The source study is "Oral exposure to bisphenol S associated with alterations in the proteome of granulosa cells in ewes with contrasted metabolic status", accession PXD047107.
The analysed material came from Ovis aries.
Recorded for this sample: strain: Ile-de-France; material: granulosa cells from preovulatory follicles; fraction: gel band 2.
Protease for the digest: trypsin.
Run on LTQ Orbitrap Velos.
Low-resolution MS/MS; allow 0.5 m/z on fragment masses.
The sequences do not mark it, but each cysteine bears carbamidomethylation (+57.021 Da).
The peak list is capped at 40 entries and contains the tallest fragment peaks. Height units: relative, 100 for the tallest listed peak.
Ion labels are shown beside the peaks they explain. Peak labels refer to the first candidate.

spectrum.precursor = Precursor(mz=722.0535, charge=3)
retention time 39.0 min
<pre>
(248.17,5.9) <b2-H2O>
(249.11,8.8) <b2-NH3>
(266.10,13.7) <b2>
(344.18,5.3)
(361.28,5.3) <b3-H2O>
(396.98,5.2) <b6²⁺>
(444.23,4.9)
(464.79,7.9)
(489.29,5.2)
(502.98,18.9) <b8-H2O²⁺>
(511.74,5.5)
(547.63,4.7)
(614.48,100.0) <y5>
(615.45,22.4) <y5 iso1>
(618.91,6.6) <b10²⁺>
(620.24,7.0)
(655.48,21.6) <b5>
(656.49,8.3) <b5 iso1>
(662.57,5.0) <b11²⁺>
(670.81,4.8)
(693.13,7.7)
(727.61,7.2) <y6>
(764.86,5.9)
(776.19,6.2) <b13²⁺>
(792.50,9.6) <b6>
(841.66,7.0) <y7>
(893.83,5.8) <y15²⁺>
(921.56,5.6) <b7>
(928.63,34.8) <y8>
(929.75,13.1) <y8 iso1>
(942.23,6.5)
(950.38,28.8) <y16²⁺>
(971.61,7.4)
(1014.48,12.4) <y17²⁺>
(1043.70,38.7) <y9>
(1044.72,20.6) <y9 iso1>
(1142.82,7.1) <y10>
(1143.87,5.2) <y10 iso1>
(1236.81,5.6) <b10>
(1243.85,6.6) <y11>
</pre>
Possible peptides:
1. HQLYIHETVN[Deamidated]SNIPTKLR (prob. 99%)
Share of listed intensity explained: 86% | Bonds covered: 12 of 17 | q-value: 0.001 | Observed mass: 2163.139 Da | Stretches of unproven order: Y4-I5, P14-R18